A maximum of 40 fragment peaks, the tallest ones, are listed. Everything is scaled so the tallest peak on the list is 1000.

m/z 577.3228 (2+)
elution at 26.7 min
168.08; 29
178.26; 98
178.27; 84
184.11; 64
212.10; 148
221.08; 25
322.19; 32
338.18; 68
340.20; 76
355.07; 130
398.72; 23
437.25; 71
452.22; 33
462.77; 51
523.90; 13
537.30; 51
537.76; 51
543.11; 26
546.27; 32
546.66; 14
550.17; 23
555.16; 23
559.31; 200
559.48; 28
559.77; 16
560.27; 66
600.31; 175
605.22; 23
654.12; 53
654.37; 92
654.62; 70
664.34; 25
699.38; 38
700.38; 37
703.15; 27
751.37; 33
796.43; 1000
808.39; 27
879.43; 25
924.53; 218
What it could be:
1. QTKPVYVYR (confidence 99%)
PTMs: none | Elemental formula: C54H84N14O14 | Calculated mass: 1152.6291 Da | From protein: Transcriptional regulator ATRX (ATRX, P46100) | Residues: 2156-2164 | Species: Homo sapiens | Precursor neutral mass: 1152.631 Da | Stretches of unproven order: Q1-T2, Y8-R9
Identified fragments:
y2+	338.18
y3+	437.25
y4+	600.31
y5+	699.38
y6+	796.43
y6++	398.72
y7+	924.53
y7++	462.77
b2-H2O+	212.10
b3-H2O+	340.20
b5-NH3+	537.30

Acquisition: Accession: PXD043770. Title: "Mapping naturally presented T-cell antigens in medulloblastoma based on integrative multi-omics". Organism(s): Homo sapiens. The spectra come from peptides that were not subjected to protease digestion. The fragmentation method was CID, and the measurements were made on Orbitrap Fusion Lumos.